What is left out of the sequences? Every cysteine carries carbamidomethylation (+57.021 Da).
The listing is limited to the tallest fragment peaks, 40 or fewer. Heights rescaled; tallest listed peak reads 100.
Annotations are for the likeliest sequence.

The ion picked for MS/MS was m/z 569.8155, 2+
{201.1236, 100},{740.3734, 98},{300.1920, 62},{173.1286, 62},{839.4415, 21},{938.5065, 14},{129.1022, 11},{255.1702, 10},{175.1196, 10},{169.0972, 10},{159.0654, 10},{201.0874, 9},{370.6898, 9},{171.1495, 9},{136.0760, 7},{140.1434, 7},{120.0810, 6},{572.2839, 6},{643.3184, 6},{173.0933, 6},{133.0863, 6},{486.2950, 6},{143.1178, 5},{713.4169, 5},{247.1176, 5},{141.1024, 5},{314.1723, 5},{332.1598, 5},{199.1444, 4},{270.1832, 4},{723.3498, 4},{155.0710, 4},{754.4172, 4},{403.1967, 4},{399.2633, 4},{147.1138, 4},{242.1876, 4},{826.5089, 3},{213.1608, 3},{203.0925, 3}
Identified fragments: y1 at 175.12; y4 at 572.28; y5 at 643.32; y6 at 740.37; y6++ at 370.69; y7 at 839.44; y8 at 938.51; b2 at 201.12; b3 at 300.19; b4 at 399.26; y6-NH3 at 723.35; a2 at 173.13; int PA-CO at 141.10; int PA at 169.10; int VV-CO at 171.15; int VV at 199.14; int LV at 213.16; int PAY at 332.16; int PAYA at 403.20; imm(Y) at 136.08
Candidates: {"SLVVPAYAYR": "99%"}
Mods: none
Monoisotopic mass: 1137.6182 Da
Precursor error: -1.6 ppm
Share of listed intensity explained: 79%
Cleavages seen: 6 of 9
Precursor neutral mass: 1137.616 Da
Probably mixed in: AELIVQPELK [z=2] - y1 at 147.11; b2 at 201.09; b3 at 314.17; y4 at 486.30; y6 at 713.42; y7 at 826.51

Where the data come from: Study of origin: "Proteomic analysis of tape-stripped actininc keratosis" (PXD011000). The sample comes from Homo sapiens. The study evaluates tape stripping of the stratum corneum as a non-invasive way to profile the skin proteome in actinic keratosis. Tape strips from lesional and normal skin of five patients were analysed by label-free LC-MS/MS, each in two technical replicate injections. Tape-stripped stratum corneum; RapiGest extraction with sonication and heating, TCEP reduction, iodoacetamide alkylation, trypsin digestion, Oasis HLB desalting; label-free LC-MS/MS on Q Exactive. Protein digestion was performed with trypsin. Mass spectrometer: Q Exactive. Fragmentation method: HCD.